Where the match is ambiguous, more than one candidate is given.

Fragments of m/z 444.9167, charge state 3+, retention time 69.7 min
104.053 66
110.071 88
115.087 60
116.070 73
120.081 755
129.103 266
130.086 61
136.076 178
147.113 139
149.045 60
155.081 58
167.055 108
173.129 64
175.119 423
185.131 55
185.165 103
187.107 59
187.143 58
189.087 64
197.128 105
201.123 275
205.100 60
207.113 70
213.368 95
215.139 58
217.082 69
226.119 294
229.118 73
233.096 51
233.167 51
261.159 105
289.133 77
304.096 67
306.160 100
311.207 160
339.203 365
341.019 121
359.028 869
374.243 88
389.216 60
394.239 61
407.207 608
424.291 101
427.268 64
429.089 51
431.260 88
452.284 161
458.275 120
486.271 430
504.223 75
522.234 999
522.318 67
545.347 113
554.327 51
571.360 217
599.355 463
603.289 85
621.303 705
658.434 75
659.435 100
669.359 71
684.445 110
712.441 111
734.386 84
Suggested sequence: LPGALFIVDTMR, 99%
PTMs: none; Molecular formula: C61H101N15O16S; Theoretical neutral mass: 1331.7271 Da; Precursor mass error: +0.8 ppm; Bond coverage: 8 of 11; Neutral mass: 1331.728 Da
Peak assignments:
104.053 66 imm M
110.071 88 none
115.087 60 none
116.070 73 none
120.081 755 imm F
129.103 266 none
130.086 61 none
136.076 178 none
147.113 139 none
149.045 60 none
155.081 58 internal PG
167.055 108 none
173.129 64 none
175.119 423 y1
185.131 55 none
185.165 103 none
187.107 59 none
187.143 58 none
189.087 64 internal DT-28
197.128 105 none
201.123 275 none
205.100 60 internal TM-28
207.113 70 none
213.368 95 none
215.139 58 none
217.082 69 internal DT
226.119 294 internal PGA
229.118 73 none
233.096 51 internal TM
233.167 51 internal LF-28
261.159 105 internal LF
289.133 77 y2-17
304.096 67 none
306.160 100 y2
311.207 160 a4
339.203 365 b4
341.019 121 none
359.028 869 none
374.243 88 internal LFI
389.216 60 internal GALF
394.239 61 none
407.207 608 y3
424.291 101 a5
427.268 64 none
429.089 51 none
431.260 88 none
452.284 161 b5
458.275 120 none
486.271 430 internal PGALF
504.223 75 y4-18
522.234 999 y4
522.318 67 none
545.347 113 none
554.327 51 none
571.360 217 a6
599.355 463 b6
603.289 85 y5-18
621.303 705 y5
658.434 75 none
659.435 100 none
669.359 71 none
684.445 110 a7
712.441 111 b7
734.386 84 y6

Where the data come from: The origin of the sample is Maribacter sp. MAR_2009_72. Experimental condition: strain: MAR_2009_72 (DSM 29384); material: cells; medium: HaHa_100V with 0.3 g/L casamino acids; treatment: galactose; dose: 2 g/L; time: harvest at OD600 0.25. Protease: trypsin. Instrument: Q Exactive HF (fragmentation by HCD).